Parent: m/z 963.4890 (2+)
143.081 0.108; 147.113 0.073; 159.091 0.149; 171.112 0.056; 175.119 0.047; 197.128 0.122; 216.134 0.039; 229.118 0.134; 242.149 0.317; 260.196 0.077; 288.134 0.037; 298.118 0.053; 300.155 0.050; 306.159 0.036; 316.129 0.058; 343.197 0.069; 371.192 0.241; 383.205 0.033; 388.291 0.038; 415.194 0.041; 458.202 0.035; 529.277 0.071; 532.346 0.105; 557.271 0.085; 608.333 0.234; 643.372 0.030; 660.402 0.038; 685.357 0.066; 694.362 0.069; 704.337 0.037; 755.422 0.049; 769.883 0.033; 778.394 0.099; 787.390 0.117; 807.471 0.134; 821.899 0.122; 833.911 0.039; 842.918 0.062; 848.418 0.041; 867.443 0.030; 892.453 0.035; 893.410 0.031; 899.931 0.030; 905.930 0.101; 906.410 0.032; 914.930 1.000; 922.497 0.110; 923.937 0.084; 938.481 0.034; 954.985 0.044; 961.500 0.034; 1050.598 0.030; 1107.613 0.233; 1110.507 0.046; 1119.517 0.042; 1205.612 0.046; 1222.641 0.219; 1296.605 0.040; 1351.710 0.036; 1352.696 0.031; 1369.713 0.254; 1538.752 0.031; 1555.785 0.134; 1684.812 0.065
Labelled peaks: 147.11 y1 +K | 260.20 y2 +L | 388.29 y3 +K | 532.35 y5 +GS | 660.40 y6 +Q | 807.47 y7 +F | 922.50 y8 +D | 1050.60 y9 +K | 1107.61 y10 +G | 1222.64 y11 +D | 1369.71 y12 +F | 685.36 y12^2+ | 1555.79 y13 +W | 778.39 y13^2+ | 842.92 y14^2+ +E | 892.45 y15^2+ +V | 143.08 b2 +AA | 242.15 b3 +V | 371.19 b4 +E | 557.27 b5 +W | 704.34 b6 +F | 1119.52 b10 | 643.37 y6-17 | 1205.61 y11-17 | 1351.71 y12-18 | 1538.75 y13-17 | 769.88 y13-17^2+ | 343.20 a4 | 529.28 a5 | 954.99 parent-17^2+ | 171.11 int AV | 216.13 int SK | 229.12 int VE | 288.13 int EW-28 | 298.12 int EW-18 | 300.16 int AVE | 316.13 int EW | 415.19 int VEW | 159.09 imm(W)
Rank 1: AAVEWFDGKDFQGSKLK
P(correct): 99%
Other contenders: none close
Mods: none
Formula: C89H132N22O26
Explained intensity: 58%
Cleavages seen: 14 of 16
Protein match: RNA-binding protein EWS (EWSR1, Q01844)
Residues: 425-441
Protein's organism: Homo sapiens
Order taken from the database: G13-S14

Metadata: The sample comes from Homo sapiens. Experimental condition: clinical group: rheumatoid arthritis; material: CD14+ monocytes; method: LC-MS/MS Q Exactive. The peptides result from digestion with trypsin. The fragmentation method was HCD.